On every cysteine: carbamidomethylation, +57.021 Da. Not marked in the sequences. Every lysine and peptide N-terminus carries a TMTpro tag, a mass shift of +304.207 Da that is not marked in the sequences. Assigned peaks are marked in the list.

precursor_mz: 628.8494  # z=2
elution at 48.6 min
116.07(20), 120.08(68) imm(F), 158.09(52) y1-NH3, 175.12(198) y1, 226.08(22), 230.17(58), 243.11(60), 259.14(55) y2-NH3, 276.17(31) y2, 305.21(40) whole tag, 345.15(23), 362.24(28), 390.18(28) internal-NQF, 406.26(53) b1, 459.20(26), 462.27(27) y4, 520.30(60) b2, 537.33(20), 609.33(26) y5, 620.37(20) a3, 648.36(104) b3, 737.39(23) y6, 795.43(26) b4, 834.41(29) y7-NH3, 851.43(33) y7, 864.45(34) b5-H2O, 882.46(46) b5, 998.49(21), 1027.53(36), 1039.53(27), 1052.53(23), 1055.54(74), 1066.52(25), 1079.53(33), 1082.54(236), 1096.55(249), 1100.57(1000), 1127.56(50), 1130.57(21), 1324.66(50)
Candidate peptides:
  TNQFSVTR - 99%
Formula: C48[13C]7H90N14[15N]2O17 | Matched intensity: 31% | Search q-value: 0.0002 | Organism: Mus musculus | Precursor neutral mass: 1255.684 Da | Order not shown by the fragments: none

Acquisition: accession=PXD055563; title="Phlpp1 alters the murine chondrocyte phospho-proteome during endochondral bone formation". Organism: Mus musculus. Sample conditions: material: chondrocytes; extract: total protein (unenriched); fraction: 03. The proteins underwent trypsin digestion. Instrument for these spectra: Orbitrap Fusion Lumos.